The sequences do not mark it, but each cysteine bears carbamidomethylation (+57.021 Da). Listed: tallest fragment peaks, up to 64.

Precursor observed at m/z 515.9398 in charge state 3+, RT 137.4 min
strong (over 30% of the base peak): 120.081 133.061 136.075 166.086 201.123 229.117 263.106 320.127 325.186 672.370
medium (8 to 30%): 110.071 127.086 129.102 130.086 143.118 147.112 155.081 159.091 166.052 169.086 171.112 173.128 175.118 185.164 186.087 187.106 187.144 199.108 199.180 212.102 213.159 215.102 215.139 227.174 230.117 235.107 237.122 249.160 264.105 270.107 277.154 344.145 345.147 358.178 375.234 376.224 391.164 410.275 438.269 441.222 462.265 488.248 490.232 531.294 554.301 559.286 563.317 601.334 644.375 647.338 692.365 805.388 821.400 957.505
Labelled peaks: 166.052 = y1 +M[+15.9949]; 263.106 = y2 +P; 320.127 = y3 +G; 391.164 = y4 +A; 490.232 = y5 +V; 325.186 = b3 +IPN; 438.269 = b4 +I; 601.334 = b5 +Y; 672.370 = b6 +A; 957.505 = b9 +IGD; 199.108 = y2-CH4SO; 410.275 = a4; 644.375 = a6; 488.248 = int PNIY; 559.286 = int PNIYA; 136.075 = imm Y
Plausible peptides:
#1 IPNIYAIGDVVAGPM[+15.9949] [99%]
Mods: oxidation on M15 | Calculated monoisotopic mass: 1544.7909 Da | Precursor error: +4.3 ppm | Source protein: Dihydrolipoyl dehydrogenase, mitochondrial (Dld, O08749) | Protein's organism: Mus musculus | Stretches of unproven order: I1-N3, I7-D9

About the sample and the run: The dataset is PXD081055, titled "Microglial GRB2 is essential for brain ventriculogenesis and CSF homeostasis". The sample analysed here came from Mus musculus. The sample: material: whole brain; genotype: wild type (Grb2 fl/fl control). The protease here was trypsin. For these measurements the instrument was Q Exactive Plus and fragmentation was done by HCD.